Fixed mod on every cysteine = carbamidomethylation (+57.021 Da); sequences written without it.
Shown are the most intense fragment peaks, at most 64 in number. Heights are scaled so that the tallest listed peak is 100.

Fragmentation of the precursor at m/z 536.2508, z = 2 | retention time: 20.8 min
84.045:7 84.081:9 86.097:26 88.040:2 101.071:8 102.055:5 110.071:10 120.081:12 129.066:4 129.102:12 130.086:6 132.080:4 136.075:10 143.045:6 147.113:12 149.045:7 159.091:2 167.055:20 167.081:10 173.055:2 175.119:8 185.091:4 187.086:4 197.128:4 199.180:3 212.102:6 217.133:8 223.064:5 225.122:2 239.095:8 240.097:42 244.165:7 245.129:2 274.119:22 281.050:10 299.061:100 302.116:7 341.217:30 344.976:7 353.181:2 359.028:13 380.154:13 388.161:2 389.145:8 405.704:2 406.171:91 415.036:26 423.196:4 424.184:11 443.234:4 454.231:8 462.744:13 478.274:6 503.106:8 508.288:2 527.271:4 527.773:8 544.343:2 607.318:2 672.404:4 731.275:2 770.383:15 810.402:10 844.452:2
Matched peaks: 147.11 -> y(1); 244.17 -> y(2); 341.22 -> y(3); 478.27 -> y(4); 607.32 -> y(5); 770.38 -> y(6); 302.12 -> b(2); 731.28 -> b(5); 129.10 -> y(1)-H2O; 130.09 -> y(1)-NH3; 88.04 -> a(1); 274.12 -> a(2); 84.05 -> E-H2O immonium; 84.08 -> K-NH3 immonium; 102.06 -> E immonium; 110.07 -> H immonium; 136.08 -> Y immonium; 159.09 -> W immonium
Potential peptides:
1) N(+0.98)WYEHPPK	firm
Mods: deamidation on N1; Precursor error: +4.6 ppm; Intensity explained: 23%; Backbone bonds with an ion: 6 of 7; Measured neutral mass: 1070.487 Da; Order not shown by the fragments: N1-W2

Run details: Experimental condition: material: salivary glands (mature females); extract: soluble protein, trypsin digest. The digest was prepared with trypsin. Run on Q Exactive Plus.